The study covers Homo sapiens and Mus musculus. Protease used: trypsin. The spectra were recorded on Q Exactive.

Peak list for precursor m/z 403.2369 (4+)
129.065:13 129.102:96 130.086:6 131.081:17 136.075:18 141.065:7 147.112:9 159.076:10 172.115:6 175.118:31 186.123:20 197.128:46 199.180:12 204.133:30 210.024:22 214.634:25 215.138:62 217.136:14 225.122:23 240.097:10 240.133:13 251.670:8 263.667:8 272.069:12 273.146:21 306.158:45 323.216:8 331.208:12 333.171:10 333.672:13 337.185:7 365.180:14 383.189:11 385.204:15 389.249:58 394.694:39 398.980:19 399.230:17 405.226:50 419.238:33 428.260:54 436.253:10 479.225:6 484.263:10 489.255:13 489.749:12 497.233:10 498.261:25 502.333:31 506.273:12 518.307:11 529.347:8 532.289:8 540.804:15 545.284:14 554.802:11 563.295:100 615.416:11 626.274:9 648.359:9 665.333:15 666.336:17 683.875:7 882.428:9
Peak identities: 147.112 is y1 +K, 204.133 is y2 +G, 389.249 is y4 +GK, 502.333 is y5 +L, 251.670 is y5++, 615.416 is y6 +I, 240.097 is b2 +(pyro)-QQ, 497.233 is b4 +KE, 626.274 is b5 +E, 882.428 is b7 +QK, 498.261 is b8++ +I, 554.802 is b9++ +I, 129.102 is y1-H2O, 130.086 is y1-NH3, 186.123 is y2-H2O, 479.225 is b4-H2O, 489.255 is b8-H2O++, 489.749 is b8-NH3++, 398.980 is prec-NH3++++, 399.230 is prec-NH3++++ 13C
Candidate sequences:
- (pyro)-QQKEEQKIILGKGK [99%]
Mass error: -0.9 ppm
Explained intensity: 31%
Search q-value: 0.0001
Observed mass: 1608.918 Da
Stretches of unproven order: Q1-Q2, K3-E4, Q6-K7, G11-K12